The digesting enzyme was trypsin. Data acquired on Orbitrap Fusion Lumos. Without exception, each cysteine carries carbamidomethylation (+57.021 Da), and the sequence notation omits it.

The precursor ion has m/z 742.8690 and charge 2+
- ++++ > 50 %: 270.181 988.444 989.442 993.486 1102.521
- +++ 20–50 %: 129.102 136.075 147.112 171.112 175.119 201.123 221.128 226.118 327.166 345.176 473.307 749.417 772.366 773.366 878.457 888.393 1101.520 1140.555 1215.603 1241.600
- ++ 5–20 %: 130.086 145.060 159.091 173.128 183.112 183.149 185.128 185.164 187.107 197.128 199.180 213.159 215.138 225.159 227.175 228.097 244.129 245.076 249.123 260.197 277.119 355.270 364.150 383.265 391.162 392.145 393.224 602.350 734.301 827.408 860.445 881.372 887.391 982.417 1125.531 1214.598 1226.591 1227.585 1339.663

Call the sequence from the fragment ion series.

The precursor ion (m/z 742.8690, charge 2+) has a neutral mass of 1483.723 Da.

Reading the y ions from the C-terminus, with water plus a proton (19.018) as the start:
y1 147.112: +128.094 = K
y2 260.197: +113.085 = L/I
y4 473.307: +213.110 = possibly G + R, or N + V (order not shown)
y5 602.350: +129.043 = E
y6 749.417: +147.067 = F
y7 878.457: +129.040 = E
y8 993.486: +115.029 = D
y9 1140.555: +147.069 = F
y10 1241.600: +101.045 = T
Last y -> MH+ (whole peptide): 243.13 = possibly D + K, or R + S (order not shown)

b-ion ladder, read starting at the N-terminus, from a single proton (1.007):
b2 145.060: +144.053 = possibly G + S (order not shown)
b3 244.129: +99.069 = V
b4 345.176: +101.047 = T

Together the steps give (144.053 Da)VTFDEFE(213.110 Da)LK, with each open stretch written as its mass. Each L may be isoleucine.

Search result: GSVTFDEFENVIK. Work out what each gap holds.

144.053: GS, 144.053 by calculation
213.110: NV, 213.111 by calculation
Calculated mass 1483.719 Da; observed 1483.723 Da.

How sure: 0.99
Fragment matches: y8 = 993.486 | y9 = 1140.555 | b3-H2O = 226.118 | y10 = 1241.600 | y1-H2O = 129.102 | y1 = 147.112 | y7 = 878.457 | y4 = 473.307 | b4-H2O = 327.166 | y6 = 749.417 | b4 = 345.176 | y2 = 260.197 | y1-NH3 = 130.086 | y7-H2O = 860.445 | y5 = 602.350 | FDE internal = 392.145 | b3 = 244.129 | TFD internal = 364.150 | FEN internal = 391.162 | b2 = 145.060